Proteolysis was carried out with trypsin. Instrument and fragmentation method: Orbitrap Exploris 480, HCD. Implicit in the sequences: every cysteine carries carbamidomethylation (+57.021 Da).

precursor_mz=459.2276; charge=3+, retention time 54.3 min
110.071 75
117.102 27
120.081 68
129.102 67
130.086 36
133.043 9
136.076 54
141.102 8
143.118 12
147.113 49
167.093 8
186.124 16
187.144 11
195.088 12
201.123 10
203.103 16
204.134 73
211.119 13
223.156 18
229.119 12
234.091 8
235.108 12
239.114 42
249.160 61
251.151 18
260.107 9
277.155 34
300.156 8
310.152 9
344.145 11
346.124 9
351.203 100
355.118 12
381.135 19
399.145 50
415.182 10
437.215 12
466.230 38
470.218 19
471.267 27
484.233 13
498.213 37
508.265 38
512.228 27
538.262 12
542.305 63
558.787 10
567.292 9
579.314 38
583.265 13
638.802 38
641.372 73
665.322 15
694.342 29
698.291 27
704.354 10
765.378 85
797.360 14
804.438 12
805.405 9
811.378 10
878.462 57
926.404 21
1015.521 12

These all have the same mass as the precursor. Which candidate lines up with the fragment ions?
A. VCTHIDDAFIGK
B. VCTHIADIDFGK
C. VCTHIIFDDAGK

Candidate B. Matching b and y ions: 10 for A, 15 for B and 10 for C.

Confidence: 99%
Assignments: 351.203 (y3) | 765.378 (y7) | 110.071 (imm(H)) | 204.134 (y2) | 120.081 (imm(F)) | 129.102 (y1-H2O) | 878.462 (y8) | 399.145 (int(CTH)) | 147.113 (y1) | 239.114 (int(TH)) | 466.230 (y4) | 638.802 (y11^2) | 579.314 (y5) | 508.265 (y9^2) | 498.213 (b4) | 130.086 (y1-NH3) | 694.342 (y6) | 512.228 (int(CTHI)) | 381.135 (int(CTH-H2O)) | 470.218 (a4) | 251.151 (int(HI)) | 223.156 (int(HI-CO)) | 186.124 (y2-H2O) | 797.360 (b7) | 211.119 (int(TH-CO)) | 1015.521 (y9) | 437.215 (int(HIAD)) | 229.119 (int(DI)) | 344.145 (int(DID)) | 201.123 (int(DI-CO)) | 558.787 (y10^2) | 415.182 (int(ADID)) | 133.043 (imm(C(cam))) | 260.107 (b2) | 300.156 (int(IAD))